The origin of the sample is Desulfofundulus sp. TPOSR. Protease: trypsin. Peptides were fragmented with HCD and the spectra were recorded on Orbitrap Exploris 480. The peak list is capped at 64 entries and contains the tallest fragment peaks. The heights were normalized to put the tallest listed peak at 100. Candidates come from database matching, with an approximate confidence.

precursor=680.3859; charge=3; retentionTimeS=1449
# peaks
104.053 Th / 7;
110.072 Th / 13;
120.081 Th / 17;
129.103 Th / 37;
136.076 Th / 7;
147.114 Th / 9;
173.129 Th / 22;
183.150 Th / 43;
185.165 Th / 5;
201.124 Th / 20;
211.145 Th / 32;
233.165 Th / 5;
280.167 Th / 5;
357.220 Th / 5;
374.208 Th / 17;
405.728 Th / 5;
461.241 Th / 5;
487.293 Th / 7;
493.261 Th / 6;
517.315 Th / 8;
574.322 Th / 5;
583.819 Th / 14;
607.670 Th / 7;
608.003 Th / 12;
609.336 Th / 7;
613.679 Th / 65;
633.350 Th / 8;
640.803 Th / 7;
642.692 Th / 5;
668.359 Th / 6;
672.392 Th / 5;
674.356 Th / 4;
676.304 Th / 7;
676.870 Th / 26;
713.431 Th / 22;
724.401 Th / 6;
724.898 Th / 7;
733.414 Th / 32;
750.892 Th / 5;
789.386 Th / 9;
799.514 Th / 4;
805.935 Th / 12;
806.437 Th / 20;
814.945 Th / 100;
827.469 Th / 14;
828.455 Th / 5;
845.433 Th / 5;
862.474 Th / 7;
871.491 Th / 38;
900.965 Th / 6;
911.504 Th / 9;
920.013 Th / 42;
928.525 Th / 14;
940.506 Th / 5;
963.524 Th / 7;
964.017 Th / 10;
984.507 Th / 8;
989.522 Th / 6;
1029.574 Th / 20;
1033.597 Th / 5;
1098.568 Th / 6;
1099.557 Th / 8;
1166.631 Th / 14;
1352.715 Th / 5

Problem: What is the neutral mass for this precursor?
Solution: The expression (m/z − 1.00728) × 3 evaluates to 2038.136 Da.

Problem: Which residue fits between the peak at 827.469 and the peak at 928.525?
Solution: Observed difference: 101.056. Matching residue: threonine (T). Residue mass: 101.048.

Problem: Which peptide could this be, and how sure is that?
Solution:
  LSPLYISVHTTNPALREK: 0.99

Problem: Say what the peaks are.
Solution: 110.07 immonium H; 129.10 y1-H2O+; 136.08 immonium Y; 147.11 y1+; 173.13 a2+; 183.15 int(PL-CO); 201.12 b2+; 211.15 int(PL); 280.17 b3-H2O+; 357.22 y6++; 374.21 int(PLY); 405.73 y7-NH3++; 461.24 int(SPLY); 487.29 int(PLYI); 574.32 b5+; 583.82 y10++; 613.68 y16+++; 633.35 y11++; 642.69 y17+++; 668.36 y12-NH3++; 676.87 y12++; 713.43 y6+; 724.40 y13-H2O++; 724.90 y13-NH3++; 733.41 y13++; 805.94 y14-H2O++; 806.44 y14-NH3++; 814.95 y14++; 827.47 y7+; 862.47 y15-H2O++; 871.49 y15++; 911.50 y8-NH3+; 920.01 y16++; 928.53 y8+; 963.52 y17++; 964.02 y17++ isotope; 1029.57 y9+; 1166.63 y10+